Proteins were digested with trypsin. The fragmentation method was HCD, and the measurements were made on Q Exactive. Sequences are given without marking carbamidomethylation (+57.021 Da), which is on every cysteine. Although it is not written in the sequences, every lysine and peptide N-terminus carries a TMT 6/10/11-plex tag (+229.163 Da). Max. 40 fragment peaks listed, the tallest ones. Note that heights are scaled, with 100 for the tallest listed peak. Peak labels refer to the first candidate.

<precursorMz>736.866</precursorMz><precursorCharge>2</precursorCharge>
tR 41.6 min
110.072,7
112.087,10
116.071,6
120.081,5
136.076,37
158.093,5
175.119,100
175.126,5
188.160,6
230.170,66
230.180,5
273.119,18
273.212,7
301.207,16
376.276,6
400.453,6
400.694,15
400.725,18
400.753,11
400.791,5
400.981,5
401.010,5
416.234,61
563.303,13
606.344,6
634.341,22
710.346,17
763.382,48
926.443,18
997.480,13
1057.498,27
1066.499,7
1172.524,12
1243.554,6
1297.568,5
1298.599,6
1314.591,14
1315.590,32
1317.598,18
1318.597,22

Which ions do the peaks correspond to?
imm R-NH3	112.087
imm F	120.081
imm Y	136.076
y1-NH3+	158.093
y1+	175.119
tag ion	230.170
y2-NH3+	273.119
a1+	273.212
b1+	301.207
b2+	416.234
b3+	563.303
a4+	606.344
b4+	634.341
y6+	710.346
b5+	763.382
b6+	926.443
b7+	997.480
y9+	1057.498
b8-H2O+	1066.499
y10+	1172.524
b10+	1298.599

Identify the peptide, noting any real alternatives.
ADFAEYASVDR, probability 0.99

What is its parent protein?
Phosphoprotein associated with glycosphingolipid-enriched microdomains 1 (Pag1, Q9JM80), residues 219 to 229 (not unique: other genes encoding it, 1).

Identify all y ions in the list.
y1, y6, y9 and y10.

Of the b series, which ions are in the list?
b1, b2, b3, b4, b5, b6, b7 and b10.